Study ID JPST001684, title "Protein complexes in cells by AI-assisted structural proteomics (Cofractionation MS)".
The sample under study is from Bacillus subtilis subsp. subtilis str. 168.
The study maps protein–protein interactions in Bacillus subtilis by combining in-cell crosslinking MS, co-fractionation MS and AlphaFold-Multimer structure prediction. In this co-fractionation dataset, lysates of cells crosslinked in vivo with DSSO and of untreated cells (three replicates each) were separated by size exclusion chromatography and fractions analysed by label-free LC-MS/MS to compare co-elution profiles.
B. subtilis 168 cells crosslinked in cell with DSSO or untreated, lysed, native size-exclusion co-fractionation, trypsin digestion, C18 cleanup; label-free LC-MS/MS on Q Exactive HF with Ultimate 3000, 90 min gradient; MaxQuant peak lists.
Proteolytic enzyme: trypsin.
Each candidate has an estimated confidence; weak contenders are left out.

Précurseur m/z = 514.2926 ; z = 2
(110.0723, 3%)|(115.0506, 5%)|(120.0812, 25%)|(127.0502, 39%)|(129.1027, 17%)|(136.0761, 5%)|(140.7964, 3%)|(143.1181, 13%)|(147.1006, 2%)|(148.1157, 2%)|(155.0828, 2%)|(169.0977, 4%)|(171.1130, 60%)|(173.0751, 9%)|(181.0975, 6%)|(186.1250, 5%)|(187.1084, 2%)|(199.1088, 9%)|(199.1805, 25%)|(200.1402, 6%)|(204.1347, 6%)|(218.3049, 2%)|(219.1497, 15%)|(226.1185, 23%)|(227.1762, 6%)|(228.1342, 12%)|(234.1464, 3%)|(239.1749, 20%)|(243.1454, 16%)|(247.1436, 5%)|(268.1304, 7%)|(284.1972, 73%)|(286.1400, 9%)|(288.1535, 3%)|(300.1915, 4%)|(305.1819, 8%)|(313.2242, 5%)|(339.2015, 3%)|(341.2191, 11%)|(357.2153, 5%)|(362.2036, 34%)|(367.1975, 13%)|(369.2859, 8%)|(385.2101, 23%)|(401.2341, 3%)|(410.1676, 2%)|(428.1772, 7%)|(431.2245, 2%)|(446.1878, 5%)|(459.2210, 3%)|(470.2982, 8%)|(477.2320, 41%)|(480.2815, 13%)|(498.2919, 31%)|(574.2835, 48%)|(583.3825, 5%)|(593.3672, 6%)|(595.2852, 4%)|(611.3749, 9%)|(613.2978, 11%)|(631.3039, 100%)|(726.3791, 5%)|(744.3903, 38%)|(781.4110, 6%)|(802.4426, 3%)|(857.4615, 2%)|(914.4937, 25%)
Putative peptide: IGLIGPN(deam)GTGK
ID confidence: 98%
Calculated mass: 1026.5710 Da
Mass error: -0.3 ppm
Intensity explained: 58%
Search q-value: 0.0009
Protein: Uncharacterized ABC transporter ATP-binding protein YfmR (yfmR, O06476)
Protein's organism: Bacillus subtilis
Measured neutral mass: 1026.571 Da
Residues whose order the peaks leave open: G10-K11
Fragment matches: 631.3039 [y7] | 284.1972 [b3] | 171.1130 [b2] | 574.2835 [y6] | 477.2320 [y5] | 744.3903 [y8] | 362.2036 [y4] | 914.4937 [y10] | 199.1805 [internal-LI-CO] | 129.1027 [y1-H2O] | 143.1181 [a2] | 613.2978 [y7-H2O] | 341.2191 [internal-GLIG] | 305.1819 [y3] | 428.1772 [internal-PN(deam)GTG] | 204.1347 [y2] | 227.1762 [internal-LI] | 186.1250 [y2-H2O] | 726.3791 [y8-H2O] | 459.2210 [y5-H2O] | 288.1535 [y3-NH3] | 187.1084 [y2-NH3] | 155.0828 [internal-GP]